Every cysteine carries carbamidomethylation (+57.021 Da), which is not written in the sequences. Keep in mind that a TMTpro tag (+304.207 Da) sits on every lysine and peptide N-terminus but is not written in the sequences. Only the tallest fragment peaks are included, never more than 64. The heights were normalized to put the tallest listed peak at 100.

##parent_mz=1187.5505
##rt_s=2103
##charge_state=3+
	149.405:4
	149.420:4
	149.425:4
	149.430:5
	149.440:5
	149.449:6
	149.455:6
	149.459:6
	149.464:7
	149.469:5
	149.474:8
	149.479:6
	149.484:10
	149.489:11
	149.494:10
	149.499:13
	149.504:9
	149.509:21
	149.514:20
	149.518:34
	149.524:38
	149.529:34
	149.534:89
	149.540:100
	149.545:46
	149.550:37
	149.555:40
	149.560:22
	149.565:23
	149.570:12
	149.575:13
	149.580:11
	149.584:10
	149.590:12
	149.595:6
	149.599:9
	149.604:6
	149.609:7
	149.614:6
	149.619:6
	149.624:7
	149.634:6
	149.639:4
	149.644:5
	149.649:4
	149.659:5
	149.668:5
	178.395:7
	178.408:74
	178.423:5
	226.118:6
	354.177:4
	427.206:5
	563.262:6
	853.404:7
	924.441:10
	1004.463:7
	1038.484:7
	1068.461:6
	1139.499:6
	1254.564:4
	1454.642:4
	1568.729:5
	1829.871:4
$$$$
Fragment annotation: 1068.461 = y9 | 1139.499 = y10 +A | 853.404 = b5 | 924.441 = b6 +A | 1038.484 = b7 +N | 1254.564 = b9 +SE | 1454.642 = b11 +EA | 1004.463 = y9-CH4SO | 1829.871 = b15-CH4SO
Candidates:
* SM(+15.99)ANEANSEEAITPQQSAELASM(+15.99)ELNESSR [tentative]

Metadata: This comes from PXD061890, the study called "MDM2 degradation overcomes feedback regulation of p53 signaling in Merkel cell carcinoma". Source organism: Homo sapiens. The digesting enzyme was trypsin. The instrument was Orbitrap Fusion Lumos, and the fragmentation method was HCD.